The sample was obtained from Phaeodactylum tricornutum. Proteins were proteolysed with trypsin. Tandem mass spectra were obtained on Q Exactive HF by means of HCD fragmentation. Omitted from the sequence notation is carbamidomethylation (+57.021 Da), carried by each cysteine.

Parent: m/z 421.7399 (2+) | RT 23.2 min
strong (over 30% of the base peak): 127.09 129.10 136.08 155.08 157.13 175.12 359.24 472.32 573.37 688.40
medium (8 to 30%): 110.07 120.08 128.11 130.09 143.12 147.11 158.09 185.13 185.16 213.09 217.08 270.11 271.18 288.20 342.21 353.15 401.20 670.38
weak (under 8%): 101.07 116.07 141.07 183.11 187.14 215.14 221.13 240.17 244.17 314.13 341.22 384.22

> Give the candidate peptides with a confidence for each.
GPN[+0.9840]TIAIR
How sure: almost certain

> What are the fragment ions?
a2	127.09
b2	155.08
int. IA-CO	157.13
y1-NH3	158.09
y1	175.12
int. IA	185.13
int. TI-CO	187.14
int. PN[+0.9840]	213.09
int. TI	215.14
int. N[+0.9840]T	217.08
b3	270.11
y2-NH3	271.18
y2	288.20
int. PN[+0.9840]T	314.13
y3-NH3	342.21
b4-H2O	353.15
y3	359.24
y7-H2O++	384.22
int. N[+0.9840]TIA	401.20
y4	472.32
y5	573.37
y6-H2O	670.38
y6	688.40

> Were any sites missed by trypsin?
Zero.

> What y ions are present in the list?
y1, y2, y3, y4, y5 and y6.